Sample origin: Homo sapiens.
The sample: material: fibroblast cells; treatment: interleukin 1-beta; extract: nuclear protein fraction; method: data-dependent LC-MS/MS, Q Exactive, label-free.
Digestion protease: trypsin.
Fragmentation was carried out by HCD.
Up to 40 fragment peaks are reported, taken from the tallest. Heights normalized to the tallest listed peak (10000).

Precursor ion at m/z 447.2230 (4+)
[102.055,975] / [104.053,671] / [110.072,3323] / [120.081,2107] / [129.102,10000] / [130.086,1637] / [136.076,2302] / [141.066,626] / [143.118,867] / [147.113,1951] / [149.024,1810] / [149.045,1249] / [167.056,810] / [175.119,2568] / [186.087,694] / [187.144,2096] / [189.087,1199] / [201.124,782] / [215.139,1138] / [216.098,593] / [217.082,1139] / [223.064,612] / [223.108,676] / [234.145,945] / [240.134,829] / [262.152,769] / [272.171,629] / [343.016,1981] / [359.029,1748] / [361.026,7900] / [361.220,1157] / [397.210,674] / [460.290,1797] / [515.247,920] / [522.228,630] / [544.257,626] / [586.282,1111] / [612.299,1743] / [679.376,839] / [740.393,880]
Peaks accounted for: {"y1 +K": 147.113, "y2 +S": 234.145, "y3 +Y": 397.210, "y5 +SQ": 612.299, "y6 +K": 740.393, "y9^2+ +SEM": 544.257, "b5": 515.247, "b6 +A": 586.282, "y1-18": 129.102, "y1-17": 130.086, "Imm-E": 102.055, "Imm-M": 104.053, "Imm-Y": 136.076}
Likeliest peptide: AKAEDALSEMKSQYSK
Estimated probability: 99%
Close rivals: none
Modifications: none
Theoretical neutral mass: 1784.8615 Da
Precursor mass error: +0.8 ppm
Share of listed intensity explained: 38%
Protein match: Ankycorbin (RAI14, Q9P0K7)
Position in protein: 693-708
Measured neutral mass: 1784.863 Da
Order not fixed by the main ion series: A1-D5, S8-M10, S12-Q13